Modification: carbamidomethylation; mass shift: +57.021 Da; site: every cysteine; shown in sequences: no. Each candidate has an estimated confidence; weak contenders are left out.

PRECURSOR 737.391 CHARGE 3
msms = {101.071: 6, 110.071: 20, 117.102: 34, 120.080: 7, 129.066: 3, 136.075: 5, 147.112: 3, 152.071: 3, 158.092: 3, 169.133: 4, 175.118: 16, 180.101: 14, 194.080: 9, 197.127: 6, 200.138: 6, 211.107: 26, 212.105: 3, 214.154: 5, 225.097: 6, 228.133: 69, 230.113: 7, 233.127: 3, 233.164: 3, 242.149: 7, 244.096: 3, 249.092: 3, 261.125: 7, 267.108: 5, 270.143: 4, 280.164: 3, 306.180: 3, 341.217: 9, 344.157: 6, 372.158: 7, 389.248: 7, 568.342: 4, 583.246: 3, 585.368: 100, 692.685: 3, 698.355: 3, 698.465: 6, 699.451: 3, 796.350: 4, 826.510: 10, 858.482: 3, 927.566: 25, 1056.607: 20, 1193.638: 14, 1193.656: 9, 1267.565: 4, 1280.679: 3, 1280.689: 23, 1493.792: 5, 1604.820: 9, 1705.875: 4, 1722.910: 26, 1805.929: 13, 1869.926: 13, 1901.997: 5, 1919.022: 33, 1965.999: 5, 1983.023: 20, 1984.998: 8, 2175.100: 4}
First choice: VQLM(ox)TQNVSHETQIPVTLR [firm]
Formula: C94H160N28O31S
Cleavages seen: 12 of 18
Ion assignments:
  101.071 Q immonium
  110.071 H immonium
  158.092 y1-NH3
  169.133 int. PV-CO
  175.118 y1
  197.127 int. PV
  200.138 a2
  211.107 b2-NH3
  214.154 int. QL-CO
  225.097 int. SH
  228.133 b2
  230.113 int. TQ
  242.149 int. QL
  261.125 int. LM(ox)
  267.108 int. HE
  341.217 b3
  344.157 int. TQN
  389.248 y3
  568.342 y5-NH3
  585.368 y5
  826.510 y7
  927.566 y8
  1056.607 y9
  1193.656 y10
  1280.689 y11
  1493.792 y13
  1604.820 y14-NH3
  1705.875 y15-NH3
  1722.910 y15
  1869.926 y16
  1919.022 y17-CH4SO
  1965.999 y17-NH3
  1983.023 y17

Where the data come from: Digestion of the proteins employed trypsin. Instrument of acquisition: Q Exactive. Fragment m/z values are singly charged equivalents where a charge could be assigned, and as recorded otherwise.